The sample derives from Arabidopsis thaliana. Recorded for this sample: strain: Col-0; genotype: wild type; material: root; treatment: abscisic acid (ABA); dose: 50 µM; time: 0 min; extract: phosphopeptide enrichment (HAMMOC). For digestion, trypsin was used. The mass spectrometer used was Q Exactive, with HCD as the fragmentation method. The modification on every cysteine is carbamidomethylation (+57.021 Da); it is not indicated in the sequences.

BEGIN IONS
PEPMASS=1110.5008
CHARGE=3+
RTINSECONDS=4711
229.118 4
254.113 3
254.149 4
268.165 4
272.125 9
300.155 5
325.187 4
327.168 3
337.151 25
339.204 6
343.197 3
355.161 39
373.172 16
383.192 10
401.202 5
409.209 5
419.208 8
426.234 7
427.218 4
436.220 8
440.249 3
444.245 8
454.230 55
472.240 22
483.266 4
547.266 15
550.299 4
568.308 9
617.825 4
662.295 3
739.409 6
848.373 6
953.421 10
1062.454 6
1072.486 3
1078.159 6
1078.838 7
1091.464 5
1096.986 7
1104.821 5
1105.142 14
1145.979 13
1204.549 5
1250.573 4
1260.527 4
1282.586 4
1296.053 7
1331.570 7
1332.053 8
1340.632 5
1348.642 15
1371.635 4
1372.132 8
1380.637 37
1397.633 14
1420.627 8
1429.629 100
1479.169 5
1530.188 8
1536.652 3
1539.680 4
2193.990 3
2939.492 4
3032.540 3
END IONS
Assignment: EAATVPVAATQPSYNKSS[Phospho]QDINEWDQPM[Oxidation]R
How sure: toss-up, 45%
Could also be: EAATVPVAATQPSYNKS[Phospho]SQDINEWDQPM[Oxidation]R, long shot, 30%; EAATVPVAATQPS[Phospho]YNKSSQDINEWDQPM[Oxidation]R, long shot, 15%
Localization is not certain.
Observed mass: 3328.481 Da
Marked peaks (first sequence): y3 at 419.208; y4 at 547.266; y5 at 662.295; y6 at 848.373; y8 at 1091.464; y9 at 1204.549; y18 2+ at 1145.979; y20 2+ at 1260.527; y21 2+ at 1296.053; y22 2+ at 1331.570; y24 2+ at 1429.629; y25 2+ at 1479.169; b3 at 272.125; b4 at 373.172; b5 at 472.240; b8 at 739.409; y4-CH4SO at 483.266; y18-H3PO4 2+ at 1096.986; y22-H3PO4 2+ at 1282.586; y24-H3PO4 2+ at 1380.637; y24-CH4SO 2+ at 1397.633; y24-H2O 2+ at 1420.627; b3-H2O at 254.113; b4-H2O at 355.161; b5-H2O at 454.230; a5 at 444.245; precursor-NH3 3+ at 1104.821; int(DI) at 229.118; int(PVA) at 268.165; int(TQP) at 327.168; int(PVAA) at 339.204; int(AATV) at 343.197; int(PVAAT) at 440.249; int(PVAATQ) at 568.308